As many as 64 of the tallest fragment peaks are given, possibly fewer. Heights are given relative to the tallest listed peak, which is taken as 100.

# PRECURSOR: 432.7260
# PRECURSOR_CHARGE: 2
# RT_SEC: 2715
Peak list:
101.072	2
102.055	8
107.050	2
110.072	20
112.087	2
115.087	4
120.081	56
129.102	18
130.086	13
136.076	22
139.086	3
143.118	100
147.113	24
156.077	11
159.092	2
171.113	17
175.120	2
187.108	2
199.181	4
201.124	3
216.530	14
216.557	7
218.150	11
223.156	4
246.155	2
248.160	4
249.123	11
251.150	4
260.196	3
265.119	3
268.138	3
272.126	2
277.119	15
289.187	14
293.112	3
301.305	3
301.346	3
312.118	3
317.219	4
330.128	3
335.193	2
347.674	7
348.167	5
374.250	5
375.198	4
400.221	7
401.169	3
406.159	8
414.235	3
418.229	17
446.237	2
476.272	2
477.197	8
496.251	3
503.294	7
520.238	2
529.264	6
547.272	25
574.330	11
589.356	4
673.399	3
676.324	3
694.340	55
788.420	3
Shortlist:
- GLFEEAAK (confidence 0.99)
Mass error: -1.7 ppm
Intensity explained: 70%
Cleavages seen: 6 of 7
Species: Mus musculus
Observed mass: 863.437 Da
Order not shown by the fragments: G1-L2
Labelled peaks: 147.113 = y1 +K; 218.150 = y2 +A; 289.187 = y3 +A; 418.229 = y4 +E; 547.272 = y5 +E; 694.340 = y6 +F; 347.674 = y6 2+; 171.113 = b2 +GL; 129.102 = y1-H2O; 130.086 = y1-NH3; 201.124 = y2-NH3; 400.221 = y4-H2O; 529.264 = y5-H2O; 676.324 = y6-H2O; 143.118 = a2; 249.123 = FE-CO internal; 272.126 = EAA internal; 277.119 = FE internal; 312.118 = EEA-H2O internal; 330.128 = EEA internal; 401.169 = EEAA internal; 406.159 = FEE internal; 477.197 = FEEA internal; 102.055 = immonium E; 120.081 = immonium F

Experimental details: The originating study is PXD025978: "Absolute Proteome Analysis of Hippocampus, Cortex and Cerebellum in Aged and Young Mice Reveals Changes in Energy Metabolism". The specimen is from Mus musculus. Recorded for this sample: strain: C57BL/10J; extract: SDS lysate, MED FASP LysC and trypsin digest. The digestion used trypsin. Acquisition: HCD on Q Exactive HF.